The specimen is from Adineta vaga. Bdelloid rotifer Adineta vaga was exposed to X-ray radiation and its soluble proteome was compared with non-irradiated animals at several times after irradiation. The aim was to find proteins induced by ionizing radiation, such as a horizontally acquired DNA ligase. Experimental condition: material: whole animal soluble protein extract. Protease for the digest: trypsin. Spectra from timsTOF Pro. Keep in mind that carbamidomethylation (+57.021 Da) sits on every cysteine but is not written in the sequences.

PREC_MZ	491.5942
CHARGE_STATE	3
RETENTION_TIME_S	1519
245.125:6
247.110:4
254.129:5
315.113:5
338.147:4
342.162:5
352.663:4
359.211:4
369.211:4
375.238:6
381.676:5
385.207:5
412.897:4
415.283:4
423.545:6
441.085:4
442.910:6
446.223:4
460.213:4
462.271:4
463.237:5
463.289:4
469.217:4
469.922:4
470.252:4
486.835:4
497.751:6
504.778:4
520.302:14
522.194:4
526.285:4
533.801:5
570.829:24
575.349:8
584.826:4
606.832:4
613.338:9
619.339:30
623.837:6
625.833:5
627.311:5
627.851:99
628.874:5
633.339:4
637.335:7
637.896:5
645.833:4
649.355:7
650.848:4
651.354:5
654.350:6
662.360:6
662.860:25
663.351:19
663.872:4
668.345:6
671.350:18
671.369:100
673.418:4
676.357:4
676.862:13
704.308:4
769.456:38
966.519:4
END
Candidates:
- MSNTNRPPLSLSR - 99%
Modifications: none
Chemical formula: C60H105N21O20S
Error: +2.9 ppm
Intensity explained: 60%
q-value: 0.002
Peptide ends: one end was not made by the enzyme
Peak labels: 245.125 [y2-NH3]; 315.113 [b3-H2O]; 352.663 [b6²⁺]; 375.238 [y3]; 462.271 [y4]; 463.289 [y8²⁺]; 497.751 [b9-NH3²⁺]; 520.302 [y9²⁺]; 570.829 [y10²⁺]; 575.349 [y5]; 619.339 [y11-NH3²⁺]; 627.851 [y11²⁺]; 662.360 [y12-H2O²⁺]; 662.860 [y12-NH3²⁺]; 671.369 [y12²⁺]; 704.308 [b6]; 769.456 [y7]